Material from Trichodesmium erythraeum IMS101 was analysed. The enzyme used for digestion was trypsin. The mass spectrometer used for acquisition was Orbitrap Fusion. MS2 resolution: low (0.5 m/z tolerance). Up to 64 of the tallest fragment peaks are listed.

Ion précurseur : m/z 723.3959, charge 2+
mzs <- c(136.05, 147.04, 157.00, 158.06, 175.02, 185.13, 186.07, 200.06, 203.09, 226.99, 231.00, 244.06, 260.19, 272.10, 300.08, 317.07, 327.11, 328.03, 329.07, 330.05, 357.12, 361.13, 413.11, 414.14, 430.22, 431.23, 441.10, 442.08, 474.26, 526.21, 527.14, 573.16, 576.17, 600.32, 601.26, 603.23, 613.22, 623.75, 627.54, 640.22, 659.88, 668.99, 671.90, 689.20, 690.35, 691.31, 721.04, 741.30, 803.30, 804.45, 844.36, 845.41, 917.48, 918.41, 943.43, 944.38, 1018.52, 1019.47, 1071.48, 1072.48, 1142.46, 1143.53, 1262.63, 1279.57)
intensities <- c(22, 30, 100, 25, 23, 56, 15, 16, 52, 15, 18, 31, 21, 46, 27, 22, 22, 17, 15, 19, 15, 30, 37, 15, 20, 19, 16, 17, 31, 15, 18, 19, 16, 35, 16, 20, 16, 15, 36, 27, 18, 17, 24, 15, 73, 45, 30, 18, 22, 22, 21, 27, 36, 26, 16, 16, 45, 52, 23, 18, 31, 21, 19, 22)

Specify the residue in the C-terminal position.
It is lysine (K).

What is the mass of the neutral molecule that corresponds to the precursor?
With 1.00728 as the proton mass, (m/z − 1.00728) × 2 = 1444.777 Da.

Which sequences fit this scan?
AIDQTNISELTLK
Reliability: very high
Not ruled out: none close

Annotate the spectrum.
147.04 [y1]; 260.19 [y2]; 361.13 [y3]; 474.26 [y4]; 603.23 [y5]; 690.35 [y6]; 803.30 [y7]; 917.48 [y8]; 1018.52 [y9]; 185.13 [b2]; 300.08 [b3]; 157.00 [a2]; 272.10 [a3]; 918.41 [y8 M+1]

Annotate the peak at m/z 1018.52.
Ion: y9. m/z: 1018.52. Corresponds to the last 9 residues (TNISELTLK), charge 1+.

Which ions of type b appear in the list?
b2 and b3.